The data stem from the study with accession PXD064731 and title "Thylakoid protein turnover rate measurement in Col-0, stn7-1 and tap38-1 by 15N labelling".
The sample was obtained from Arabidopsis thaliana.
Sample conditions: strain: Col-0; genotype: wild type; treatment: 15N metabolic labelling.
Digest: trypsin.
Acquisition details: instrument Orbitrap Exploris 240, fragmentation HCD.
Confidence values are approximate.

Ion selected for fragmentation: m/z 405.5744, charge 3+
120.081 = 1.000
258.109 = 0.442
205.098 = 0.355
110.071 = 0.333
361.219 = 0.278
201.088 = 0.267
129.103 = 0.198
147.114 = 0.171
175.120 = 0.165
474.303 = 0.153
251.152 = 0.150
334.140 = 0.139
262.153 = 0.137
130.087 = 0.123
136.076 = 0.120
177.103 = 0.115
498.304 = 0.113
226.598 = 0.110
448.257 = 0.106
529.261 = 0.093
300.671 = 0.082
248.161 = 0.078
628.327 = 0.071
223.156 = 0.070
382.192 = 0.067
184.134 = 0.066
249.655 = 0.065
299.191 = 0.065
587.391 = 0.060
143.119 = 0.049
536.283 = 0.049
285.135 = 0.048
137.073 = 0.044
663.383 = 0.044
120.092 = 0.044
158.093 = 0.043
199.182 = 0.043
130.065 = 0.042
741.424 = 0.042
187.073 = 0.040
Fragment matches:
175.120,y1
262.153,y2
361.219,y3
474.303,y4
587.391,y5
382.192,b3
529.261,b4
628.327,b5
741.424,b6
158.093,y1-NH3
223.156,internal-IH-CO
251.152,internal-IH
285.135,internal-HF
110.071,immonium H
120.081,immonium F
Best match: MIHFVLLVSR
Confidence: secure
Alternative assignments: none
Mods: none
Elemental formula: C57H95N15O12S
Monoisotopic mass: 1213.7005 Da
Explained intensity: 48%
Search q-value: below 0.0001
Measured neutral mass: 1213.701 Da
Order taken from the database: M1-H3